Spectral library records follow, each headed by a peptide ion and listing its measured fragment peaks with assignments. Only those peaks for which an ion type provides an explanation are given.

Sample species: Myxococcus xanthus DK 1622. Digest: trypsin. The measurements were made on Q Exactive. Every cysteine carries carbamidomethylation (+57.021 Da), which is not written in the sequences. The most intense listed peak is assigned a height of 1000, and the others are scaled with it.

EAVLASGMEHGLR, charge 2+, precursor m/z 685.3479
1169.602 [47] <y11>
1070.542 [498] <y10>
957.456 [880] <y9>
939.449 [47] <y9-H2O>
886.419 [823] <y8>
799.387 [346] <y7>
742.367 [69] <y6>
676.347 [80] <precursor-H2O^2+>
611.327 [101] <y5>
585.313 [54] <y11^2+>
535.775 [142] <y10^2+>
482.284 [185] <y4>
479.233 [117] <y9^2+>
443.714 [116] <y8^2+>
413.239 [85] <b4>
395.230 [83] <b4-H2O>
345.224 [123] <y3>
300.155 [690] <b3>
284.196 [58] <int(AVL)>
282.145 [180] <b3-H2O>
272.158 [65] <a3>
213.159 [94] <int(VL)>
201.087 [1000] <b2>
185.165 [130] <int(VL-CO)>
185.128 [80] <int(LA)>
183.076 [114] <b2-H2O>
175.119 [177] <y1>
173.092 [197] <a2>
171.112 [44] <int(AV)>
157.134 [52] <int(LA-CO)>
110.072 [59] <H immonium>
102.055 [54] <a1>
P(correct): 0.99

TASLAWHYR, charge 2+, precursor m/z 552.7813
932.477 [150] <y7>
845.438 [33] <y6>
732.355 [247] <y5>
661.321 [169] <y4>
475.241 [90] <y3>
366.683 [29] <y5^2+>
338.181 [62] <y2>
260.124 [66] <b3>
242.114 [94] <b3-H2O>
201.124 [107] <int(SL)>
185.129 [115] <int(LA)>
175.119 [271] <y1>
173.128 [120] <int(SL-CO)>
173.092 [261] <b2>
159.092 [54] <W immonium>
157.134 [176] <int(LA-CO)>
145.097 [287] <a2>
136.076 [243] <Y immonium>
110.072 [234] <H immonium>
86.097 [1000] <L/I immonium>
P(correct): 0.99

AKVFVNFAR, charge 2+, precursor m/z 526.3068
852.472 [1000] <y7>
753.404 [973] <y6>
736.378 [27] <y6-NH3>
606.336 [291] <y5>
507.270 [166] <y4>
490.789 [80] <y8^2+>
482.274 [25] <y8-NH3^2+>
393.224 [31] <y3>
376.198 [24] <y3-NH3>
375.240 [33] <int(KVF)>
361.187 [49] <int(FVN)>
299.208 [279] <b3>
281.197 [175] <b3-H2O>
271.211 [27] <a3>
247.144 [76] <int(VF)>
246.156 [27] <y2>
219.149 [76] <int(VF-CO)>
200.139 [700] <b2>
183.113 [92] <b2-NH3>
175.119 [144] <y1>
158.092 [28] <y1-NH3>
120.081 [63] <F immonium>
84.081 [328] <K-NH3 immonium>
P(correct): 0.99

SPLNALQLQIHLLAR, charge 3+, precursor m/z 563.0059
1091.672 [512] <y9>
1074.638 [77] <y9-NH3>
963.611 [653] <y8>
850.526 [620] <y7>
833.497 [73] <y7-NH3>
722.468 [668] <y6>
695.419 [204] <y12^2+>
686.901 [63] <y12-NH3^2+>
638.399 [64] <y11^2+>
609.383 [707] <y5>
602.882 [76] <y10^2+>
546.333 [88] <y9^2+>
537.827 [333] <y9-NH3^2+>
533.997 [69] <y14^3+>
483.252 [95] <b5>
482.306 [70] <y8^2+>
472.325 [503] <y4>
412.218 [79] <b4>
396.222 [74] <int(PLNA)>
359.241 [318] <y3>
325.186 [84] <int(PLN)>
313.187 [60] <int(ALQ)>
305.194 [287] <y5^2+>
299.171 [612] <int(LNA)>
298.175 [180] <b3>
280.165 [243] <b3-H2O>
251.150 [104] <int(IH)>
246.156 [231] <y2>
242.150 [480] <int(LQ)>
228.134 [264] <int(LN)>
211.144 [269] <int(PL)>
186.088 [270] <int(NA)>
185.128 [60] <int(AL)>
185.092 [789] <b2>
183.150 [597] <int(PL-CO)>
175.119 [710] <y1>
158.092 [236] <y1-NH3>
157.133 [107] <int(AL-CO)>
157.097 [1000] <a2>
P(correct): 0.99